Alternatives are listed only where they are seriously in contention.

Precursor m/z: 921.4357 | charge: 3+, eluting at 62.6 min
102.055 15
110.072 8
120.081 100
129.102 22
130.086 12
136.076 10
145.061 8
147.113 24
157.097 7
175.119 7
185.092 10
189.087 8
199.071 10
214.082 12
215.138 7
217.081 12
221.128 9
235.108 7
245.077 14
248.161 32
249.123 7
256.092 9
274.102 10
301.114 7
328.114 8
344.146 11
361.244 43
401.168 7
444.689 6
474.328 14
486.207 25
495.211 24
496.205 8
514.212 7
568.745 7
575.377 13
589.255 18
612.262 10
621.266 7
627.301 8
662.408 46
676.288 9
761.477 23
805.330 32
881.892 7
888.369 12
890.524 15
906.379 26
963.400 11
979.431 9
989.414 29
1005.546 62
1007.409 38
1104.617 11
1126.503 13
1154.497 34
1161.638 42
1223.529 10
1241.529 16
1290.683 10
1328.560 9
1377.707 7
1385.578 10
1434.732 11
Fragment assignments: 147.113 (y(1)) | 248.161 (y(2)) | 361.244 (y(3)) | 474.328 (y(4)) | 575.377 (y(5)) | 662.408 (y(6)) | 761.477 (y(7)) | 890.524 (y(8)) | 1005.546 (y(9)) | 1104.617 (y(10)) | 1161.638 (y(11)) | 1290.683 (y(12)) | 1377.707 (y(13)) | 1434.732 (y(14)) | 189.087 (b(2)) | 589.255 (b(5)) | 676.288 (b(6)) | 805.330 (b(7)) | 906.379 (b(8)) | 1154.497 (b(10)) | 1241.529 (b(11)) | 621.266 (b(11)++) | 1328.560 (b(12)) | 1385.578 (b(13)) | 129.102 (y(1)-H2O) | 130.086 (y(1)-NH3) | 888.369 (b(8)-H2O) | 444.689 (b(8)-H2O++) | 989.414 (b(9)-H2O) | 495.211 (b(9)-H2O++) | 568.745 (b(10)-H2O++) | 612.262 (b(11)-H2O++) | 1126.503 (a(10)) | 145.061 (int. SG) | 157.097 (int. GV) | 199.071 (int. SE-H2O) | 215.138 (int. TI) | 217.081 (int. SE) | 221.128 (int. TF-CO) | 235.108 (int. FS) | 245.077 (int. ED) | 249.123 (int. TF) | 256.092 (int. GSE-H2O) | 274.102 (int. GSE) | 344.146 (int. VDE) | 401.168 (int. EGVD) | 102.055 (immonium E) | 120.081 (immonium F)
Best hit: TSREDSETTFSSGSEGVDEVSTILTK
Posterior probability: 99%
Monoisotopic mass: 2761.2778 Da | Precursor mass error: +2.7 ppm | Explained intensity: 83% | Bond coverage: 21 of 25 | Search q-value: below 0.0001 | Order taken from the database: T1-S2, R3-D5, T9-F10

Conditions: Derived from Drosophila melanogaster. Digestion was done with trypsin. Note that the data were acquired on Q Exactive with HCD fragmentation.